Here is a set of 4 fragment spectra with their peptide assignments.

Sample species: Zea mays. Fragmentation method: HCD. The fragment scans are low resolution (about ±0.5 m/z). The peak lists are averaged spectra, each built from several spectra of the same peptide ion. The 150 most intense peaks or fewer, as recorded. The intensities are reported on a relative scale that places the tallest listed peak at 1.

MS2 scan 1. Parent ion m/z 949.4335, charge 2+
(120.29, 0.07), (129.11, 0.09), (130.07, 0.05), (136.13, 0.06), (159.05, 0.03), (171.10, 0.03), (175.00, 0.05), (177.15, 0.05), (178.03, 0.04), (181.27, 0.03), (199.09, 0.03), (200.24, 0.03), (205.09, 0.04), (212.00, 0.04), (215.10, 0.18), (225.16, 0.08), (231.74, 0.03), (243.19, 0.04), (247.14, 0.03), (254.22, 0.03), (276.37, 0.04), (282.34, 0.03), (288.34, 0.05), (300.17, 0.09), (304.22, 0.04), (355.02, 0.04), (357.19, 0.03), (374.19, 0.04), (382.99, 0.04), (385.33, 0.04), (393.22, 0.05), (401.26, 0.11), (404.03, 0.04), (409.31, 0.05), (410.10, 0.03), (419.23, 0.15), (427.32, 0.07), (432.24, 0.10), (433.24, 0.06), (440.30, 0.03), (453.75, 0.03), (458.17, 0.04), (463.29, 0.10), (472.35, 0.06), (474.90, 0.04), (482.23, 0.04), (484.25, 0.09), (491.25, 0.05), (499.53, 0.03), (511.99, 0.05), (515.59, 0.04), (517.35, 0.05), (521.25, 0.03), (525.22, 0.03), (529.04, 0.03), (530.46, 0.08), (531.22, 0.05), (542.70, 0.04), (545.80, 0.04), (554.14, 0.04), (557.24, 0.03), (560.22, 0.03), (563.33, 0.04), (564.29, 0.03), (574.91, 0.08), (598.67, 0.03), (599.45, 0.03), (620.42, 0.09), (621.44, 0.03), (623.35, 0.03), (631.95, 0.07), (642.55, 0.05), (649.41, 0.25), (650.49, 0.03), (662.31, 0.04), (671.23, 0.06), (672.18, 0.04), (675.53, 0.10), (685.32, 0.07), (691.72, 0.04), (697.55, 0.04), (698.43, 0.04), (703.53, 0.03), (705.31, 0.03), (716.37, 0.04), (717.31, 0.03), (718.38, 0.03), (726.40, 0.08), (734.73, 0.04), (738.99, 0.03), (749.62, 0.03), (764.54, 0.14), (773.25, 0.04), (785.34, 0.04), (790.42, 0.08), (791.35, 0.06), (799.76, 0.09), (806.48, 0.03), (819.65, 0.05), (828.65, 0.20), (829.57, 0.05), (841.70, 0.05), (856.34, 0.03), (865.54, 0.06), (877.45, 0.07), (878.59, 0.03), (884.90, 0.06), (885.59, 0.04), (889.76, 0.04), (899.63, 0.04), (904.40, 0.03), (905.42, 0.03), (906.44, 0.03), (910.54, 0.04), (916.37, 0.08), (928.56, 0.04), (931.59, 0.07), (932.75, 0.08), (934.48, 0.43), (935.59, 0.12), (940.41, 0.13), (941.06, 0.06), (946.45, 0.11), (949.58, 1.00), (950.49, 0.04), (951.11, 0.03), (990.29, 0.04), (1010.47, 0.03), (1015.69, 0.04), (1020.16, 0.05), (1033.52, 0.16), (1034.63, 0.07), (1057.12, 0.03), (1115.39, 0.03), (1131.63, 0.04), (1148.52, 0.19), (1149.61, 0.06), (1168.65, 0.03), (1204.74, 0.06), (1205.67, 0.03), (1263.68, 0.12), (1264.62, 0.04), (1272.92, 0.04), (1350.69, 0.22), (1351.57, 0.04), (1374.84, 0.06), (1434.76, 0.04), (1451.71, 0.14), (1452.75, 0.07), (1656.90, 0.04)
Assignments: y3 +RC(+57.02)K at 463.29; y5 +AD at 649.41; y6 +D at 764.54; y7 +L at 877.45; y8 +G at 934.48; y9 +V at 1033.52; y9++ at 517.35; y10 +D at 1148.52; y10++ at 574.91; y11 +D at 1263.68; y12 +S at 1350.69; y13 +T at 1451.71; y13++ at 726.40; y15++ +GF at 828.65; b2 +EI at 243.19; b3 +G at 300.17; b8 at 865.54; y1-H2O at 129.11; y4-H2O at 560.22; y11-H2O++ at 623.35; b2-H2O at 225.16; b3-H2O at 282.34; b9-H2O at 946.45; a2 at 215.10; a4 at 419.23; parent-H2O++ at 940.41; y5 iso1 at 650.49; y7 iso1 at 878.59; y8 iso1 at 935.59; y9 iso1 at 1034.63; y10 iso1 at 1149.61; y11 iso1 at 1264.62; y12 iso1 at 1351.57; y13 iso1 at 1452.75
Best match: EIGFTSDDVGLDADRC(+57.02)K
Assignment confidence: confident, 99%

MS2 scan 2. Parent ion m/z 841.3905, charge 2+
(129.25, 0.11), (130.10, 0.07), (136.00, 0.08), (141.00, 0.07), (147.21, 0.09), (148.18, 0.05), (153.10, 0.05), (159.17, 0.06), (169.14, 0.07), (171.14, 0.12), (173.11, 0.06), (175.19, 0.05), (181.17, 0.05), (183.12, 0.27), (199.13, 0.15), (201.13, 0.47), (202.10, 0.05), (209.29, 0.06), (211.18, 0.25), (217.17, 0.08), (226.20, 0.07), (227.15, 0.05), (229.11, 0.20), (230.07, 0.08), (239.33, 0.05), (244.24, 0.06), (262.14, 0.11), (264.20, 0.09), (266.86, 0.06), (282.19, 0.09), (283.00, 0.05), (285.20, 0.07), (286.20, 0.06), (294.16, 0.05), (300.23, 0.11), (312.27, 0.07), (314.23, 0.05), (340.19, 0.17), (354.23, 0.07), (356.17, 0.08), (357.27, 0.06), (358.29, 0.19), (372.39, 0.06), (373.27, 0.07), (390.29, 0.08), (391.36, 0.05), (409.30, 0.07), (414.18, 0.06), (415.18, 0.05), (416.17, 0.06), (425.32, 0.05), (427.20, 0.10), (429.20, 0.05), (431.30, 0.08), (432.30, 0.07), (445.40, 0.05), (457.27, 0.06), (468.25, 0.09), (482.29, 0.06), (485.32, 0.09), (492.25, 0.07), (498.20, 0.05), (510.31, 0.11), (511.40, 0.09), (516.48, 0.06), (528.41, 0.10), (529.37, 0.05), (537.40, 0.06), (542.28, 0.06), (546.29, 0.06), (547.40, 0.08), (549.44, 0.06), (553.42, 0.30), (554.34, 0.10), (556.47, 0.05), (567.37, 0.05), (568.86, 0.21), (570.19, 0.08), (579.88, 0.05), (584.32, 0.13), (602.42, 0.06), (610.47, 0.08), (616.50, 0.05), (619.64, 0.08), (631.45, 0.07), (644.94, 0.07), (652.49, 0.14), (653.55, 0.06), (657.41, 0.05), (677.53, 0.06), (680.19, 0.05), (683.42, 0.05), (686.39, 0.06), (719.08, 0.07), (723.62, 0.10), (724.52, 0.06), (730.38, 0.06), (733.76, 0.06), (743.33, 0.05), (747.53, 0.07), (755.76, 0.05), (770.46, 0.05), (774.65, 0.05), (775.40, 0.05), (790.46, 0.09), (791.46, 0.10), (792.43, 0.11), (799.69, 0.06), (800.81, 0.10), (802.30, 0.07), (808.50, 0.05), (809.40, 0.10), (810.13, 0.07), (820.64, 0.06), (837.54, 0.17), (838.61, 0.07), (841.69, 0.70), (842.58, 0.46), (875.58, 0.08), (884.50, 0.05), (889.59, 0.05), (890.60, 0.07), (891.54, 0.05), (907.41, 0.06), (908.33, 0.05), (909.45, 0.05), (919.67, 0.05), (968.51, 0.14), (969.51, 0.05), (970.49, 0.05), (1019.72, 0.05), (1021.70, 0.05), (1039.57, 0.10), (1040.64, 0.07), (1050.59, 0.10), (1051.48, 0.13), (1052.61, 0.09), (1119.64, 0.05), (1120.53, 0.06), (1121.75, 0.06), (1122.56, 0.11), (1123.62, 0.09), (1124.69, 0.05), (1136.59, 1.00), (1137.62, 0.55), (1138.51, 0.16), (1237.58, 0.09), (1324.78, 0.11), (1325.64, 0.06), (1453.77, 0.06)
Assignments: y1 +K at 147.21; y2 +D at 262.14; y3 +Q at 390.29; y4 +Y at 553.42; y5 +V at 652.49; y6 +A at 723.62; y7 +N at 837.54; y8 +M at 968.51; y9 +A at 1039.57; y10 +P at 1136.59; y10++ at 568.86; y11 +T at 1237.58; y12 +S at 1324.78; y13 +E at 1453.77; b2 +EV at 229.11; b3 +E at 358.29; b4 +S at 445.40; b5 +T at 546.29; y1-H2O at 129.25; y2-H2O at 244.24; y3-NH3 at 373.27; y10-NH3 at 1119.64; b2-H2O at 211.18; b3-H2O at 340.19; b4-H2O at 427.20; b5-H2O at 528.41; a2 at 201.13; immonium Y at 136.00; y4 iso1 at 554.34; y5 iso1 at 653.55; y6 iso1 at 724.52; y7 iso1 at 838.61; y8 iso1 at 969.51; y9 iso1 at 1040.64; y10 iso1 at 1137.62; y12 iso1 at 1325.64
Best match: EVESTPAMNAVYQDK
Assignment confidence: confident, 99%

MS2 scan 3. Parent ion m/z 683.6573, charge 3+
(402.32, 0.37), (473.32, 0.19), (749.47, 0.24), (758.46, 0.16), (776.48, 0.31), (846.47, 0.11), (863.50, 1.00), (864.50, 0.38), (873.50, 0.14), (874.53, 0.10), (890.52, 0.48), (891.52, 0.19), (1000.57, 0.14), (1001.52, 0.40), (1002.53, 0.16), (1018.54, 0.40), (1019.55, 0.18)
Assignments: y3 +LNR at 402.32; y6 +GW(+15.99)D at 776.48; y7 +N at 890.52; y8 +Q at 1018.54; b4 at 473.32; b6 +LY at 749.47; b7 +N at 863.50; y7-NH3 at 873.50; y8-H2O at 1000.57; b7-NH3 at 846.47; b7 iso1 at 864.50; y7-NH3 iso1 at 874.53; y7 iso1 at 891.52; y8 iso1 at 1019.55
Best match: ATYHLYNPAQNGW(+15.99)DLNR
Assignment confidence: fairly confident, 90%

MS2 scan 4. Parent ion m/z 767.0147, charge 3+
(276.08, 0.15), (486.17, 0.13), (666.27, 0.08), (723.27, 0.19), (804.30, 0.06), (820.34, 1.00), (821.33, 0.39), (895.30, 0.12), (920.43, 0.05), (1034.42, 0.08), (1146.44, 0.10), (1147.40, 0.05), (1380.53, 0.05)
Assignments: y2 +TR at 276.08; y5 +FEN at 666.27; y6 +G at 723.27; y7 +P at 820.34; y9 +DV at 1034.42; y14++ at 804.30; b9 at 895.30; b13 at 1380.53; y7 iso1 at 821.33
Best match: AYGSGKEDSPLC(+57.02)DVPGFENTR
Assignment confidence: fairly confident, 90%